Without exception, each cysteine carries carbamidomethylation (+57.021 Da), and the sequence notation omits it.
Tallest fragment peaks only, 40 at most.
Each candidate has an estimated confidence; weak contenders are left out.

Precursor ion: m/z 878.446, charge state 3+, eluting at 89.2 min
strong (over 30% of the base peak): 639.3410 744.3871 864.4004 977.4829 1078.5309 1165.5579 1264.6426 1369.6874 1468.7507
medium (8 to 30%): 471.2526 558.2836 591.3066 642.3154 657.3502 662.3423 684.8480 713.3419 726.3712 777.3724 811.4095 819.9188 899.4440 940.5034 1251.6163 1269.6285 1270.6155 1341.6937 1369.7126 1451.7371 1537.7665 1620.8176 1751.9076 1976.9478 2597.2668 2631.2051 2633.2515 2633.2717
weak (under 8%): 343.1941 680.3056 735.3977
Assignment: TLQQSVSPVTDNVVSTISDATSDLR
Estimated confidence: high, 99%
Other possibilities: nothing close
Modified residues: none | Chemical formula: C109H185N31O44 | Monoisotopic mass: 2632.3192 Da | Explained intensity: 76% | From protein: Apolipoprotein A-Ib (apoa1b, A0A8C9ZIM2) | Order taken from the database: T1-Q3, P8-V9, T10-N12, T21-R25
Fragment matches: b3 = 343.19, b4 = 471.25, b5 = 558.28, y5 = 591.31, b6-H2O = 639.34, b6 = 657.35, y6 = 662.34, b7-H2O = 726.37, b7 = 744.39, y7 = 777.37, y8 = 864.40, b9 = 940.50, y9 = 977.48, y10 = 1078.53, y11 = 1165.56, y12 = 1264.64, b12 = 1270.62, a13 = 1341.69, b13 = 1369.69, b14-NH3 = 1451.74, b14 = 1468.75, b15-H2O = 1537.77, b17-H2O = 1751.91, y19 = 1976.95

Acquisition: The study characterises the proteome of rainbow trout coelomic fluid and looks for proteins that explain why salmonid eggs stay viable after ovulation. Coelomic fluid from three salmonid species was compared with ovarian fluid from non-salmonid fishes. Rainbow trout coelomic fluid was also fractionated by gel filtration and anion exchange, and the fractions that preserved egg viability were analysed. Proteins were cut into peptides with trypsin. What were the spectra measured on? timsTOF Pro.